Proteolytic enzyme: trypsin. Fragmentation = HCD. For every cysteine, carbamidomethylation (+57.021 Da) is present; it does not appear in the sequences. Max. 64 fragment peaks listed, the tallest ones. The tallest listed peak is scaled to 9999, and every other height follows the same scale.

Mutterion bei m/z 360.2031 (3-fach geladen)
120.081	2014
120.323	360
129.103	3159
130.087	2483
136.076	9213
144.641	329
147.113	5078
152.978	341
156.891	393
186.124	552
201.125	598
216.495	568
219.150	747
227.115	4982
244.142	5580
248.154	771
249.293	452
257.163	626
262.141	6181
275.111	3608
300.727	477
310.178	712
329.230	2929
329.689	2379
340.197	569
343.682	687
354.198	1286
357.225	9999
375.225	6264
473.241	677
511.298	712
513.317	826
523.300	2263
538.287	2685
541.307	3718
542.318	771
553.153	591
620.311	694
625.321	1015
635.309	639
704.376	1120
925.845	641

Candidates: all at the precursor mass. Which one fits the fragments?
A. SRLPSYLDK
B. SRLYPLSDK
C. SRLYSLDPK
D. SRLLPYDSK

A
Matching the b and y ions to the spectrum gives 9 for A, 4 for B, 3 for C and 3 for D.

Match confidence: near certain, 99%
Fragment matches: 129.103 [y1-H2O], 130.087 [y1-NH3], 136.076 [Y immonium], 147.113 [y1], 227.115 [b2-NH3], 244.142 [b2], 262.141 [y2], 329.230 [a3], 340.197 [b3-NH3], 343.682 [b6-H2O^2], 354.198 [prec-H2O^3], 357.225 [b3], 375.225 [y3], 513.317 [a5], 523.300 [b5-H2O], 538.287 [y4], 541.307 [b5], 625.321 [y5], 704.376 [b6]